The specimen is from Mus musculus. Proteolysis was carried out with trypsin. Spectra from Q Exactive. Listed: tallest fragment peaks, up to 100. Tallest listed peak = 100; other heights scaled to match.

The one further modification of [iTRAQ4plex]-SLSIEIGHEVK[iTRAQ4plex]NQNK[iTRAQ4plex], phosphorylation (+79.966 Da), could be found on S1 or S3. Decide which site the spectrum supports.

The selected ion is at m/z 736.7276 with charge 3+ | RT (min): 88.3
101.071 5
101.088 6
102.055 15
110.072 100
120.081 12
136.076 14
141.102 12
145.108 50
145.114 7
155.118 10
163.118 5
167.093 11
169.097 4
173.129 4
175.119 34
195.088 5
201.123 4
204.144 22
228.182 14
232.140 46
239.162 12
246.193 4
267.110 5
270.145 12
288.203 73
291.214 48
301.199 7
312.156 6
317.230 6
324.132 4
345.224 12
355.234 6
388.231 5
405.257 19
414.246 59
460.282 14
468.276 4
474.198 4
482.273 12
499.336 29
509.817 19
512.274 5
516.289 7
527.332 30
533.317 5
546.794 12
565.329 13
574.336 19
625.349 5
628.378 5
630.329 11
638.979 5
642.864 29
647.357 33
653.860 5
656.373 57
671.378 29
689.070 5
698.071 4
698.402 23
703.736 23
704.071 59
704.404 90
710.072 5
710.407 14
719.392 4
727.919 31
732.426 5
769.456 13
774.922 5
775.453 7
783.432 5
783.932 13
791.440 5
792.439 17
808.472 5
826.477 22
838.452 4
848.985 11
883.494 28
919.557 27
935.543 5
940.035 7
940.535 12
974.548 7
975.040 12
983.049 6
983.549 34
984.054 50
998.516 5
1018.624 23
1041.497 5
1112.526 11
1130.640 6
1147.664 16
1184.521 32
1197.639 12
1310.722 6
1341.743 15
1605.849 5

Fits S3, not S1: b1 at 232.140 and b2 at 345.224. The modification is on S3: [iTRAQ4plex]-SLS[Phospho]IEIGHEVK[iTRAQ4plex]NQNK[iTRAQ4plex].

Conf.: 0.99
Peak labels:
m/z 101.071: imm. Q
m/z 102.055: imm. E
m/z 110.072: imm. H
m/z 145.108: cleaved tag
m/z 167.093: int. GH-CO
m/z 195.088: int. GH
m/z 204.144: a1
m/z 232.140: b1
m/z 267.110: int. HE
m/z 291.214: y1
m/z 317.230: a2
m/z 324.132: int. GHE
m/z 345.224: b2
m/z 388.231: y2-NH3
m/z 405.257: y2
m/z 414.246: b3-H3PO4
m/z 460.282: y5++
m/z 482.273: b8-H3PO4++
m/z 509.817: y6++
m/z 516.289: y3-NH3
m/z 527.332: b4-H3PO4
m/z 533.317: y3
m/z 546.794: b9-H3PO4++
m/z 565.329: y7-H2O++
m/z 574.336: y7++
m/z 630.329: y4-NH3
m/z 642.864: y8++
m/z 647.357: y4
m/z 656.373: b5-H3PO4
m/z 671.378: y9++
m/z 704.071: parent-H3PO4+++
m/z 704.404: parent-H3PO4+++ M+1
m/z 727.919: y10++
m/z 732.426: b11-H3PO4++
m/z 769.456: b6-H3PO4
m/z 783.432: y11-H2O++
m/z 783.932: y11-NH3++
m/z 792.439: y11++
m/z 826.477: b7-H3PO4
m/z 848.985: y12++
m/z 883.494: y13-H3PO4++
m/z 919.557: y5
m/z 940.035: y14-H3PO4++
m/z 940.535: y14-H3PO4++ M+1
m/z 1018.624: y6
m/z 1130.640: y7-NH3
m/z 1147.664: y7
m/z 1341.743: y9